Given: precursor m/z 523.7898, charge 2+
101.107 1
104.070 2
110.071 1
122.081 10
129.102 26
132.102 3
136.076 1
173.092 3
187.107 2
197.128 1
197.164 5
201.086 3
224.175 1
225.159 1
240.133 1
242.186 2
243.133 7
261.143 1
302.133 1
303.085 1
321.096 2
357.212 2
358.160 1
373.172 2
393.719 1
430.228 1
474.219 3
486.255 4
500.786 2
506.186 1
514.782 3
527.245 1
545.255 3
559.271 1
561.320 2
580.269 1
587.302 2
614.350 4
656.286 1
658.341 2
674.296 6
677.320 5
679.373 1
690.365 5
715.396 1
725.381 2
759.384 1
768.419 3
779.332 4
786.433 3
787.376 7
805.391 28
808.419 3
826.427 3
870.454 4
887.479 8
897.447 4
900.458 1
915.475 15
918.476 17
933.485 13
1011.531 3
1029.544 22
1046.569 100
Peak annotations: {"y1 +L": 132.10, "y2 +E": 261.14, "y5 +KTA": 561.32, "y6 +E": 690.37, "y7 +D": 805.39, "y8 +I": 918.48, "b2 +KI": 242.19, "b3 +D": 357.21, "b4 +E": 486.26, "b5 +K": 614.35, "b6 +T": 715.40, "b7 +A": 786.43, "b7++": 393.72, "b8 +E": 915.48, "y2-H2O": 243.13, "y7-H2O": 787.38, "y8-H2O": 900.46, "b2-H2O": 224.18, "b2-NH3": 225.16, "b7-H2O": 768.42, "a1": 101.11, "a8": 887.48, "p-H2O++": 514.78, "p": 1046.57, "int(TAE)": 302.13, "int(IDE)": 358.16, "int(DEK)": 373.17, "int(EKTA)": 430.23, "int(DEKT)": 474.22}
Match: KIDEKTAEL, 0.99
Modifications: none
Theoretical neutral mass: 1045.5655 Da
Intensity explained: 62%
Cleavages seen: 8 of 8
From protein: Kinetochore protein Nuf2 (NUF2, Q9BZD4)
Protein positions: 447-455
Neutral mass: 1045.565 Da
Order not shown by the fragments: none

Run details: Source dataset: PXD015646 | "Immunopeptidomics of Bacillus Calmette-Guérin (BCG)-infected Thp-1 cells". Experimental condition: organism: Homo sapiens infected with Mycobacterium bovis BCG; strain: THP-1; material: macrophage-like cells (PMA-differentiated); treatment: infection with BCG-GFP; extract: HLA class I-bound peptides (W6/32 immunoprecipitation); fraction: pooled odd HPLC fractions. The peptides under study were measured in the absence of a protease digestion step. Instrument | Orbitrap Fusion Lumos.